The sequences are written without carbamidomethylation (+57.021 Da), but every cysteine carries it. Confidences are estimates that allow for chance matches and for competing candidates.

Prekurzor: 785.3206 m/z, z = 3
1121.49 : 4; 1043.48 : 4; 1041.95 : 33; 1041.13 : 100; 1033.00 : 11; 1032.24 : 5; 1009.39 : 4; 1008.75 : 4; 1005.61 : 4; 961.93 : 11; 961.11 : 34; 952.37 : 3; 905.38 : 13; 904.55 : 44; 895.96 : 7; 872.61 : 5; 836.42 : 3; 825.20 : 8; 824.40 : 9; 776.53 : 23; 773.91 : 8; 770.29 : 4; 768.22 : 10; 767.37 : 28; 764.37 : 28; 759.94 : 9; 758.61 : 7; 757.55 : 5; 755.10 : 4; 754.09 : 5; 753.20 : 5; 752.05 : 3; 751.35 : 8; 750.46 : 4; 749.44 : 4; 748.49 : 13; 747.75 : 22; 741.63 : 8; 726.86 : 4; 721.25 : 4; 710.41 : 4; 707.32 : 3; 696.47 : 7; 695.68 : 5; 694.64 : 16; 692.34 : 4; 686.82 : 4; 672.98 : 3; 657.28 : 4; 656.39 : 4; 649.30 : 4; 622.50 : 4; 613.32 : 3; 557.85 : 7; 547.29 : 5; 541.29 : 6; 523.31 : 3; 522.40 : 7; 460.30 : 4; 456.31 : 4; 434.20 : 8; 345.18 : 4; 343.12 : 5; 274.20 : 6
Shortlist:
* LCCLCEQM(+15.99)EASCQHADVAR | almost certain
Modifications: oxidation on M8
Molecular formula: C90H148N30O34S5
Cleavages seen: 11 of 18
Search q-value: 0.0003
Explained peaks: 345.18 is y3, 460.30 is y4, 1043.48 is y9, 522.40 is y9++, 557.85 is y10++, 622.50 is y11++, 759.94 is y13++, 824.40 is y14++, 904.55 is y15++, 961.11 is y16++, 1041.13 is y17++, 694.64 is y17+++, 747.75 is y18+++, 274.20 is b2, 434.20 is b3, 547.29 is b4, 707.32 is b5, 836.42 is b6, 1005.61 is b16++

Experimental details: The sample: run type: standard; material: synthetic tryptic peptide pool. Measured on Orbitrap Fusion ETD (CID). The fragment scans are low resolution (about ±0.5 m/z). Source: synthetic peptides.